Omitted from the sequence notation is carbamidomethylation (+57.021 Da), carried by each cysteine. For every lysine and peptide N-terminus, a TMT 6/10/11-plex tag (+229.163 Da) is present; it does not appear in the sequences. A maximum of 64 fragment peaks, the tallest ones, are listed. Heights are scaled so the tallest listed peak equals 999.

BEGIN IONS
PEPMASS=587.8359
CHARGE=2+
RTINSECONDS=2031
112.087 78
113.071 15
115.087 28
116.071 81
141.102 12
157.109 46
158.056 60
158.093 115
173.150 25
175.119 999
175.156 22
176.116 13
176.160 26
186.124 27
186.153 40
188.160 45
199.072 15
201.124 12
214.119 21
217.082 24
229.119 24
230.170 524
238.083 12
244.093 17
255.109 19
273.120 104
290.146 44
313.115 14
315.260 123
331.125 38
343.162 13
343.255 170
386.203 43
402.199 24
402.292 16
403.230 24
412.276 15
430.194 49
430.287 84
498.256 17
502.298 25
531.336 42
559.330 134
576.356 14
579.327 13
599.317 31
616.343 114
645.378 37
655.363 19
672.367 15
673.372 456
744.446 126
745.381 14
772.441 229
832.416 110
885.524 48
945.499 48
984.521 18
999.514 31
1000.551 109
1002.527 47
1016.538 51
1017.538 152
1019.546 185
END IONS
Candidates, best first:
1. LSENVIDR - very strong
Modified residues: only the fixed ones | Molecular formula: C47[13C]4H88N13[15N]O17 | Theoretical neutral mass: 1173.6556 Da | Intensity explained: 81% | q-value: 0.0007 | Protein's organism: Mus musculus
Labelled peaks: 112.09 (imm. R-17), 157.11 (y1-18), 158.09 (y1-17), 175.12 (y1), 186.12 (internal NV-28), 199.07 (internal SE-18), 201.12 (internal ID-28), 214.12 (internal NV), 217.08 (internal SE), 229.12 (internal ID), 230.17 (cleaved tag), 244.09 (internal EN), 273.12 (y2-17), 290.15 (y2), 313.12 (internal SEN-18), 315.26 (a1), 331.13 (internal SEN), 343.16 (internal ENV), 343.26 (b1), 386.20 (y3-17), 402.29 (a2), 403.23 (y3), 412.28 (b2-18), 430.19 (internal SENV), 430.29 (b2), 502.30 (y4), 531.34 (a3), 559.33 (b3), 579.33 (precursor-17^2+), 599.32 (y5-17), 616.34 (y5), 645.38 (a4), 655.36 (b4-18), 673.37 (b4), 744.45 (a5), 745.38 (y6), 772.44 (b5), 832.42 (y7), 885.52 (b6), 1000.55 (b7)

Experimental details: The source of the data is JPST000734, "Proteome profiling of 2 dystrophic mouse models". Sample source (organism): Mus musculus. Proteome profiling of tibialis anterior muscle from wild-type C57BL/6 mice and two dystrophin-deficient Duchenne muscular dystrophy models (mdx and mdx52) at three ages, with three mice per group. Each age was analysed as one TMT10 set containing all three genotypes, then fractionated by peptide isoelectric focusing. Conditions of this sample: strain: C57BL/6 background; material: tibialis anterior muscle; health: mixed: healthy and Duchenne muscular dystrophy models; multiplexed genotypes: wild type, mdx, mdx52 (3 mice each); fraction: IEF fraction 40. The peptides come from proteins digested with trypsin. Note that the data were acquired on Q Exactive with HCD fragmentation.